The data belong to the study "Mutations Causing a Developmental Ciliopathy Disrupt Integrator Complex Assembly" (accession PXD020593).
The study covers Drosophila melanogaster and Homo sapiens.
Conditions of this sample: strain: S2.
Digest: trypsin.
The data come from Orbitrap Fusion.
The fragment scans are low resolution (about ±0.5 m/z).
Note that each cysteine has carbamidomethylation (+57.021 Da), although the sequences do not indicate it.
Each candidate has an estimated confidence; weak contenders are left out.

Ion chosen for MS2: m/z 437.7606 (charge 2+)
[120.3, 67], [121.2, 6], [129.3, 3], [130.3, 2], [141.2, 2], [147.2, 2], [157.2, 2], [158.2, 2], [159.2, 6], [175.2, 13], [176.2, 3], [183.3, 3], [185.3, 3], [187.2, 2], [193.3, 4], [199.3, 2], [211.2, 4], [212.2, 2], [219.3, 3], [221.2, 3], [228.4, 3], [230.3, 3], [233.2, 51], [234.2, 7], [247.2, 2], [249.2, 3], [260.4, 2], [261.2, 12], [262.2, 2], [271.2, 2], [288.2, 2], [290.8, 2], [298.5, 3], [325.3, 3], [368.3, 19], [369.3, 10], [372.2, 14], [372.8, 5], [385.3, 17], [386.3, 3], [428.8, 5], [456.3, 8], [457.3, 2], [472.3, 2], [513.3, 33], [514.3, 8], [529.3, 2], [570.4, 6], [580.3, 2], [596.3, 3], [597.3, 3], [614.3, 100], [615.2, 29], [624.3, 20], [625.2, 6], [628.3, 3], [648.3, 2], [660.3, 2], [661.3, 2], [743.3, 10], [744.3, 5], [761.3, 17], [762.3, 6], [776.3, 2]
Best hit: LFTGAPLR (99%)
Mods: none | Monoisotopic mass: 873.5072 Da | Matched intensity: 73% | Bonds covered: 7 of 7 | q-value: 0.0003 | Precursor neutral mass: 873.507 Da | Order taken from the database: none
Identified fragments: 120.3 = imm. F | 175.2 = y1 | 233.2 = a2 | 261.2 = b2 | 288.2 = y2 | 368.3 = y3-17 | 372.2 = y7-18(2+) | 385.3 = y3 | 386.3 = y3+i | 456.3 = y4 | 457.3 = y4+i | 513.3 = y5 | 514.3 = y5+i | 596.3 = y6-18 | 597.3 = y6-17 | 614.3 = y6 | 615.2 = y6+i | 743.3 = y7-18 | 761.3 = y7 | 762.3 = y7+i